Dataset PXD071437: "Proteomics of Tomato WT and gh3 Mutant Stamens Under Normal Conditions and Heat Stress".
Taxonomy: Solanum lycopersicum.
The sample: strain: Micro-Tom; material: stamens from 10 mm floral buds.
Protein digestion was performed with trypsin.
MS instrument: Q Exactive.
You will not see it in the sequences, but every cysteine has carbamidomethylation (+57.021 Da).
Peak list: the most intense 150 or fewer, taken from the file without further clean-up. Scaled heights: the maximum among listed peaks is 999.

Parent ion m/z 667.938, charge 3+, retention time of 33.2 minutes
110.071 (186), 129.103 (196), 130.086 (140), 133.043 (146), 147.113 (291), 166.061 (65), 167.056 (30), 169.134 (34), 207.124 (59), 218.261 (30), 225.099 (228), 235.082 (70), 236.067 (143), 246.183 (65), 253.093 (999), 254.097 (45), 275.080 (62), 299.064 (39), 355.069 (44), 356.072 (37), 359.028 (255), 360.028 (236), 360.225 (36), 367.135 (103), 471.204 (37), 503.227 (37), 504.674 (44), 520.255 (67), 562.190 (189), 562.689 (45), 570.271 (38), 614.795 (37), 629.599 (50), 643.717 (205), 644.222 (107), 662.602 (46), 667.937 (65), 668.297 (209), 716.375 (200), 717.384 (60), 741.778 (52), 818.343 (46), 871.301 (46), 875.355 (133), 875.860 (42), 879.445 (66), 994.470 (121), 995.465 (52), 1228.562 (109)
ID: DHNSCCPHDYPVCNVK
Assignment confidence: 99%
Molecular formula: C81H120N26O28S3
Backbone bonds with an ion: 11 of 15
Taxon: Solanum lycopersicum
Neutral mass: 2000.792 Da
Order not shown by the fragments: S4-C6, P7-H8, P11-V12
Fragment ions:
* 147.113 = y1
* 246.183 = y2
* 360.225 = y3
* 520.255 = y4
* 716.375 = y6
* 879.445 = y7
* 994.470 = y8
* 1228.562 = y10
* 614.795 = y10²⁺
* 818.343 = y13²⁺
* 875.355 = y14²⁺
* 629.599 = y15³⁺
* 253.093 = b2
* 367.135 = b3
* 504.674 = b8²⁺
* 562.190 = b9²⁺
* 643.717 = b10²⁺
* 741.778 = b12²⁺
* 129.103 = y1-H2O
* 130.086 = y1-NH3
* 503.227 = y4-NH3
* 235.082 = b2-H2O
* 225.099 = a2
* 667.937 = precursor³⁺
* 275.080 = internal-CN
* 471.204 = internal-PVCN
* 570.271 = internal-PVCNV
* 110.071 = Imm-H
* 133.043 = Imm-C(cam)
* 254.097 = b2 13C
* 562.689 = b9²⁺ 13C
* 644.222 = b10²⁺ 13C
* 717.384 = y6 13C
* 875.860 = y14²⁺ 13C